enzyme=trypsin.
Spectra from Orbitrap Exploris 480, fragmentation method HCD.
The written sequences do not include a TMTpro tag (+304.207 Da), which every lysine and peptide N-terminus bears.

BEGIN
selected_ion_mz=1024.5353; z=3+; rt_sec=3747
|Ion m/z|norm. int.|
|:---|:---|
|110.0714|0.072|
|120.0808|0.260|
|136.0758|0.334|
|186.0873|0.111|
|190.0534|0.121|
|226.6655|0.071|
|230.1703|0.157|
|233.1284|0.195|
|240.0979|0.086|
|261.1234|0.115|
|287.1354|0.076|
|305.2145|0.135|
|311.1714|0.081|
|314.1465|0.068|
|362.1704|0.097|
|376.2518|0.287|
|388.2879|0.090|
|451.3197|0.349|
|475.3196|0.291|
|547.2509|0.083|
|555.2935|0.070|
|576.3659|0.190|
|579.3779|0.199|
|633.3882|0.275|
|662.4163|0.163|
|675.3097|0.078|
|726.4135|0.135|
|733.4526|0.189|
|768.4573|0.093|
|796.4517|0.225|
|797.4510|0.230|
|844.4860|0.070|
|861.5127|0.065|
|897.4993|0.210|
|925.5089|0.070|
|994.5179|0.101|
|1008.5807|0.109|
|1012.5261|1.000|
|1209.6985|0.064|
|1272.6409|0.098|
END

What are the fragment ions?
120.0808 -> F immonium | 136.0758 -> Y immonium | 186.0873 -> int GQ | 233.1284 -> int PY-28 | 261.1234 -> int PY | 287.1354 -> int TGQ | 305.2145 -> cleaved tag | 314.1465 -> int GQQ | 362.1704 -> int PYT | 376.2518 -> b(1) | 451.3197 -> y(1) | 475.3196 -> b(2) | 547.2509 -> int PYTGQ | 576.3659 -> b(3) | 579.3779 -> y(2) | 633.3882 -> b(4) | 662.4163 -> y(3)-64 | 675.3097 -> int PYTGQQ | 726.4135 -> y(3) | 733.4526 -> y(4)-64 | 768.4573 -> a(5) | 796.4517 -> b(5) | 797.4510 -> y(4) | 861.5127 -> y(5)-64 | 897.4993 -> b(6) | 925.5089 -> y(5) | 994.5179 -> b(7)-18 | 1008.5807 -> y(6)-64 | 1012.5261 -> b(7) | 1272.6409 -> b(9)

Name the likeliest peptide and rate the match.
{"AVTGYTDPYTGQQISLFQAM[Oxidation]QK": 0.99}

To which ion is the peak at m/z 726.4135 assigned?
Ion: y(3). m/z: 726.4135. Corresponds to the last 3 residues (MQK), charge 1+.